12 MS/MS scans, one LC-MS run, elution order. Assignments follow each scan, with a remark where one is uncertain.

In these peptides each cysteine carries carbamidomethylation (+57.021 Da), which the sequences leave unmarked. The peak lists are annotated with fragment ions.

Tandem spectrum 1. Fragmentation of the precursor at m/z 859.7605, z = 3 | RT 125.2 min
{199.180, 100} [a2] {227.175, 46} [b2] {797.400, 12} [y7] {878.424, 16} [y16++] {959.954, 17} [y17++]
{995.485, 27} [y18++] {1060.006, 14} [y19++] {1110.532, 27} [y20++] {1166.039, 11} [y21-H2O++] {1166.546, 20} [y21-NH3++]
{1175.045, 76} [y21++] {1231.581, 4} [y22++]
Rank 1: IIETEAYYLSDKGSHASLGYTEK selected as M+2
Reliability: good
Lower-ranked matches: n/a
Taxon: Pseudomonas putida
Order not shown by the fragments: Y8-A16, S17-K23

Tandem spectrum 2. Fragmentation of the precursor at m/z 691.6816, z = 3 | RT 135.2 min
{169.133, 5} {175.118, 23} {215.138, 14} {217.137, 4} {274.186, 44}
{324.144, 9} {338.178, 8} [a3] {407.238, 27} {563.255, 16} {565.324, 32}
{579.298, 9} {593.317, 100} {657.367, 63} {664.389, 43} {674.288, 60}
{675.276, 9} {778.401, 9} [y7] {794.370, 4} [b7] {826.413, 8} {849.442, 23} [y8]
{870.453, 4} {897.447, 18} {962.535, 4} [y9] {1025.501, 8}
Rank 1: VHETQQASTQLANAFEIGK selected as M+1
Reliability: tentative
Lower-ranked matches: VHETQQASTQ(deam)LANAFEIGK - speculative

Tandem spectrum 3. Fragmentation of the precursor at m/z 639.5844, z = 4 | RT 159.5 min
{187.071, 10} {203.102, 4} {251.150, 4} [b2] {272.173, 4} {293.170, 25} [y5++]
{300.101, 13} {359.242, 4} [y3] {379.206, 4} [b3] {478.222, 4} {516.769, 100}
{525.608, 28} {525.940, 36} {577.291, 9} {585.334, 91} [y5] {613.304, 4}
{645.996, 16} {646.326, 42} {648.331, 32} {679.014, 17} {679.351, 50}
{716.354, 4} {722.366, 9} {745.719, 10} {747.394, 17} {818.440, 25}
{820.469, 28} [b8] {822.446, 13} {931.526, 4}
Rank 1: LHQLSIGAIASKDFEENDPELAR selected as M+2
Reliability: tentative
Lower-ranked matches: TTANLSSHVLPDEKEIAVAVESSR selected as M+2 - speculative

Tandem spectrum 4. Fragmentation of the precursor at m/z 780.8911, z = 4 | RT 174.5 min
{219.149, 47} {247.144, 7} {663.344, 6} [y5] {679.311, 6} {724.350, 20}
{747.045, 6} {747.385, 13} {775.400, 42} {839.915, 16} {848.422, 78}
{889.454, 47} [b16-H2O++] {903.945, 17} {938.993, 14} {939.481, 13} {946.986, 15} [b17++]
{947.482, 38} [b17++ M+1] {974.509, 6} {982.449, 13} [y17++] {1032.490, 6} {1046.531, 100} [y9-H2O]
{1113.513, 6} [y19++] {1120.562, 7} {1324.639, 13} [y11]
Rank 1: LLPNETLLYVGDCGHIPYGEKSPDYIR selected as M+1
Reliability: speculative
Lower-ranked matches: LLPNETLLYVADCGHVPYGEKSPDYIR selected as M+1 - speculative; LLPN(deam)ETLLYVGDCGHIPYGEKSPDYIR - speculative

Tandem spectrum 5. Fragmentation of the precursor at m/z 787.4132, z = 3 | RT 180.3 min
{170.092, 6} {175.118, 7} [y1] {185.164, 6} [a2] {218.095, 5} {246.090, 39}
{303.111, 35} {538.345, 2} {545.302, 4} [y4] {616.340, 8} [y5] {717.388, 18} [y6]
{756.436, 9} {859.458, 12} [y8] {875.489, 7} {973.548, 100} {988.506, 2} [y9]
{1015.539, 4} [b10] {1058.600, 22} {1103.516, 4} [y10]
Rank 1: VLDGQVFKGAVAADEAATAELQR selected as M+1
Reliability: good
Lower-ranked matches: n/a
Taxon: Pseudomonas putida
Order not shown by the fragments: V1-A10, V11-A13, E20-Q22

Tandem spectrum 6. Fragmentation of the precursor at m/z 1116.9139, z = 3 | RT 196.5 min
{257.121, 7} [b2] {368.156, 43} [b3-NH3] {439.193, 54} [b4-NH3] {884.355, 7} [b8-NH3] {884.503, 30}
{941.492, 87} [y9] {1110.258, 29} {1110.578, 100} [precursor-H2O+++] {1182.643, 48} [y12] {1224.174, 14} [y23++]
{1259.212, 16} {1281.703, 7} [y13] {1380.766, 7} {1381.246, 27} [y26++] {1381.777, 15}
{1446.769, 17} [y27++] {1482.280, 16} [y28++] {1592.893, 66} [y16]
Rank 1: QQQAMDQALN(deam)QLQEKPTLVAGIGPGAVQAWR selected as M+1
Reliability: tentative
Lower-ranked matches: QQQAMDQALNQ(deam)LQEKPTLVAGIGPGAVQAWR selected as M+1 - speculative; QQQAMDQALNQLQ(deam)EKPTLVAGIGPGAVQAWR selected as M+1 - speculative; QQQAMDQ(deam)ALNQLQEKPTLVAGIGPGAVQAWR selected as M+1 - speculative
Taxon: Pseudomonas putida

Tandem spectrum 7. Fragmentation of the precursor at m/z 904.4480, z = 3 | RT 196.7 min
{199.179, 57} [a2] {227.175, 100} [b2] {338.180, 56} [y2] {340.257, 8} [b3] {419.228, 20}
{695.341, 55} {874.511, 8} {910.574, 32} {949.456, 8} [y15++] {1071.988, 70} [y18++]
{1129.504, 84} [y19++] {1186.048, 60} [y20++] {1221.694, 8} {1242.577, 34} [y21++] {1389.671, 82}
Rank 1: ILILDGGMGTMIQSYRLEEHDYR selected as M+1
Reliability: good
Lower-ranked matches: n/a
Order not shown by the fragments: G6-M8, G9-D21, Y22-R23

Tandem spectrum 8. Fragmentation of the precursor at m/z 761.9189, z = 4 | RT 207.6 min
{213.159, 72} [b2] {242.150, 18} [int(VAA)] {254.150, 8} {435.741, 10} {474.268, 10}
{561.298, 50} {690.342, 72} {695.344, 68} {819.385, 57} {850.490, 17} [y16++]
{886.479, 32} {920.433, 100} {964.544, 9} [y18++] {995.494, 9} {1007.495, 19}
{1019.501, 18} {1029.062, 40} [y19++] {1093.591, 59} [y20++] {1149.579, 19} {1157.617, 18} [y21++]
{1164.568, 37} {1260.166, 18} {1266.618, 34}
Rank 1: IVVAAAGFQEEDLDLQVEKGVLTVTGGKR selected as M+2
Reliability: tentative
Lower-ranked matches: n/a

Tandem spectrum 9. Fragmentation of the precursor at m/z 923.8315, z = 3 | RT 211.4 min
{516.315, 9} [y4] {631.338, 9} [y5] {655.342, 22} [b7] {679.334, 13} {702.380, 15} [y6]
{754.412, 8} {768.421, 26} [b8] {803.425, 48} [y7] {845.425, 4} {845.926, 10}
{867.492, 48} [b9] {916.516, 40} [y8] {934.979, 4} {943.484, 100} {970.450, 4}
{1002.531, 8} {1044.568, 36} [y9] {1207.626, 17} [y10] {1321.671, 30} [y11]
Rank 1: LVEGGAQLVPVGPEVNYQLTADLVER selected as M+3
Reliability: good
Lower-ranked matches: n/a
Order not shown by the fragments: L1-Q7, P10-V15, L23-R26

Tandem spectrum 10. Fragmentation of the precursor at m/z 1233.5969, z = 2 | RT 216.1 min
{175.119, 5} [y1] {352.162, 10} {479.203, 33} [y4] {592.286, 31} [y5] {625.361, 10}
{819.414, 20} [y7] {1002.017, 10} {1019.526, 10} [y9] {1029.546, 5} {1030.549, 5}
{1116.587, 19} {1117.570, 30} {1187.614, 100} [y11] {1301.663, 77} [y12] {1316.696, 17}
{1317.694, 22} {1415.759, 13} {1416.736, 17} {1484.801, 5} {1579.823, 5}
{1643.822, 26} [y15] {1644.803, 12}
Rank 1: TEEGGSFLDNINPASLQVLSGCR selected as M+2
Reliability: good
Lower-ranked matches: n/a
Taxon: Pseudomonas putida
Order not shown by the fragments: T1-L8, D9-I11, P13-A14, S15-L16, Q17-V18, S20-C22

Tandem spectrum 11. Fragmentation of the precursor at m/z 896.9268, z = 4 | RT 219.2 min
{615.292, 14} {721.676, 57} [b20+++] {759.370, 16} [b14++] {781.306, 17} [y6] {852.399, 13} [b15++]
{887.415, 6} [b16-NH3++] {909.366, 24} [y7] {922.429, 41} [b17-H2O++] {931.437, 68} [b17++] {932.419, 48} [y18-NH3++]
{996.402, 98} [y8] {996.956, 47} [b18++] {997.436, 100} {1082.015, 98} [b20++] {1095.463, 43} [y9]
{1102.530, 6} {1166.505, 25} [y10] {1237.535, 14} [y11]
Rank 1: AAFEHAQAHQQLANWSAMLGLAAAVSQDDTM(ox)QR selected as M+1
Reliability: good
Lower-ranked matches: n/a
Taxon: Pseudomonas putida
Order not shown by the fragments: A1-N14, S16-A17, L19-G20, L21-A22, D28-R33

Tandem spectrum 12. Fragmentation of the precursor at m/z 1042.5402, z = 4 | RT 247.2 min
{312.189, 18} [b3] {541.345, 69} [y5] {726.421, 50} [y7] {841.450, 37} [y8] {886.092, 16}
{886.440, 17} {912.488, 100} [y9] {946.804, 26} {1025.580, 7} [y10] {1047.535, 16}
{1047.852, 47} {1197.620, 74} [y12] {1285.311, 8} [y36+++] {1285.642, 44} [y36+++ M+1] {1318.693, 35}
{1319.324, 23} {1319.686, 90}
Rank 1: LPTPFATFTMHGFLDEATGREHVVLSLGDIADGQPVLGR selected as M+2
Reliability: tentative
Lower-ranked matches: n/a

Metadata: In terms of species, the sample is from Pseudomonas putida KT2440. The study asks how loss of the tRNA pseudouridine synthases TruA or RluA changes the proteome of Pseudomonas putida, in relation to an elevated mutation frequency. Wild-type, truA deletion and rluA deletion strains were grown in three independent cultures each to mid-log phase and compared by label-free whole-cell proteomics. Conditions of this sample: strain: PaW85 (KT2440 isogenic); material: whole cells; genotype: wild type; medium: M9 glucose + casamino acids; time: mid-log phase. The peptides result from digestion with trypsin. The instrument in this experiment was LTQ Orbitrap XL.